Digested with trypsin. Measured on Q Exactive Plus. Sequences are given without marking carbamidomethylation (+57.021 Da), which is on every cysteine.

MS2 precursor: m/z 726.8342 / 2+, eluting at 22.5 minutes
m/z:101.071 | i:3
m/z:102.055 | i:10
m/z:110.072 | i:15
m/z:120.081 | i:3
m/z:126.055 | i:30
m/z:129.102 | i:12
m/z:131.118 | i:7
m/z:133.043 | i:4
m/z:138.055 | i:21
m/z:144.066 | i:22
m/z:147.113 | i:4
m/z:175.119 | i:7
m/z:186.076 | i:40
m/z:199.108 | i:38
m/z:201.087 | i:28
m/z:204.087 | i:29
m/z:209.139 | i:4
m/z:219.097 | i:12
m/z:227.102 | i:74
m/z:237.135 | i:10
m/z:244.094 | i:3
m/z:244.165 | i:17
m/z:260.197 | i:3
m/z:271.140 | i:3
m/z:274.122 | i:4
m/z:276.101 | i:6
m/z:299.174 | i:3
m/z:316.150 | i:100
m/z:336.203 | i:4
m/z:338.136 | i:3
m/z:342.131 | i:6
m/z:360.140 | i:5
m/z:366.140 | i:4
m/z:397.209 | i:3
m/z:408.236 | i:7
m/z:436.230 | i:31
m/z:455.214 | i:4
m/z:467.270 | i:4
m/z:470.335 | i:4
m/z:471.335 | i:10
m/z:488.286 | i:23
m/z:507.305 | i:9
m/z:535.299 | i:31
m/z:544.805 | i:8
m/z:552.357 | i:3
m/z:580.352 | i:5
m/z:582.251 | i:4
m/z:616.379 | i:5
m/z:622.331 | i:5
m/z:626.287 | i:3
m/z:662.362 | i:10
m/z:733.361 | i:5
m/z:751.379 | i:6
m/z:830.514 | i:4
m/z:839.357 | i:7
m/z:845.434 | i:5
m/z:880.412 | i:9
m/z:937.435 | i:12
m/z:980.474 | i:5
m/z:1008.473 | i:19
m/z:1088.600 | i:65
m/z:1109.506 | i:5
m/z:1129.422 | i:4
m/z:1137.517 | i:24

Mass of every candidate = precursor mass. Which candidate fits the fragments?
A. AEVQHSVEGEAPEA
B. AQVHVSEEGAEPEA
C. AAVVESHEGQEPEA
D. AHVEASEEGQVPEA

Answer: B (AQVHVSEEGAEPEA). Matched b and y fragment ions: 7 for A, 11 for B, 5 for C and 3 for D.

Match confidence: 99%
Fragment ions: {"101.071": "imm. Q", "102.055": "imm. E", "110.072": "imm. H", "201.087": "y2-H2O", "219.097": "y2", "299.174": "b3", "316.150": "y3", "336.203": "int(VHV)", "408.236": "a4", "436.230": "b4", "507.305": "a5", "535.299": "b5", "622.331": "b6", "733.361": "b7-H2O", "751.379": "b7", "880.412": "b8", "937.435": "b9", "980.474": "a10", "1008.473": "b10", "1137.517": "b11"}